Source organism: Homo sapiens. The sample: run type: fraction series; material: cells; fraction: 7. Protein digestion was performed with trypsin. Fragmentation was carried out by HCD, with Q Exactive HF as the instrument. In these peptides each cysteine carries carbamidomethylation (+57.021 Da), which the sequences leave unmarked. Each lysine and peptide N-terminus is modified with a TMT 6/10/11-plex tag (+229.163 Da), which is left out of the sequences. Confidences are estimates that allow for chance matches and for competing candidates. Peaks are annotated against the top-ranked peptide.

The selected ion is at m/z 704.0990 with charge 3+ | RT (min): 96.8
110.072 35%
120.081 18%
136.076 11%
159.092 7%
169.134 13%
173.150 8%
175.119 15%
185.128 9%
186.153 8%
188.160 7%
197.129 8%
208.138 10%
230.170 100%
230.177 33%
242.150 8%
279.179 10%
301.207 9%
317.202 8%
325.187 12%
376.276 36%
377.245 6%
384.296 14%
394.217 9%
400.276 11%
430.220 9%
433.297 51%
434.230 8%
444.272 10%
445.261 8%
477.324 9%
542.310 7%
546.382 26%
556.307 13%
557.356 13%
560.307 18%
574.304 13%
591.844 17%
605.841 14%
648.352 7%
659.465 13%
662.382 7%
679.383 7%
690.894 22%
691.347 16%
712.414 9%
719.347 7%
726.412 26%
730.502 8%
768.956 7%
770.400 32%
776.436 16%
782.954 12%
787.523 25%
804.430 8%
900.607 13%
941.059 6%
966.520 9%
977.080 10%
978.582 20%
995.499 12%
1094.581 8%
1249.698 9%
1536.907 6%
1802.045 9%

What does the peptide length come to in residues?
Peptide length = 16 residues.

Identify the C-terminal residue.
K, that is, lysine.

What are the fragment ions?
m/z 376.276: y1 +K
m/z 433.297: y2 +G
m/z 546.382: y3 +I
m/z 659.465: y4 +L
m/z 730.502: y5 +A
m/z 787.523: y6 +G
m/z 900.607: y7 +I
m/z 317.202: b1 +S
m/z 445.261: b2 +Q
m/z 574.304: b3 +E
m/z 394.217: b5++ +GR
m/z 556.307: b8++ +PVQ
m/z 605.841: b9++ +V
m/z 662.382: b10++ +I
m/z 690.894: b11++ +G
m/z 726.412: b12++ +A
m/z 782.954: b13++ +L
m/z 770.400: b5-NH3
m/z 434.230: b6-NH3++
m/z 966.520: b7-NH3
m/z 1094.581: b8-NH3
m/z 242.150: IGA internal
m/z 325.187: PVQ internal
m/z 230.170: cleaved tag

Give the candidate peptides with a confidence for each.
SQEGRPVQVIGALIGK 0.99

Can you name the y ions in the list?
y1, y2, y3, y4, y5, y6 and y7.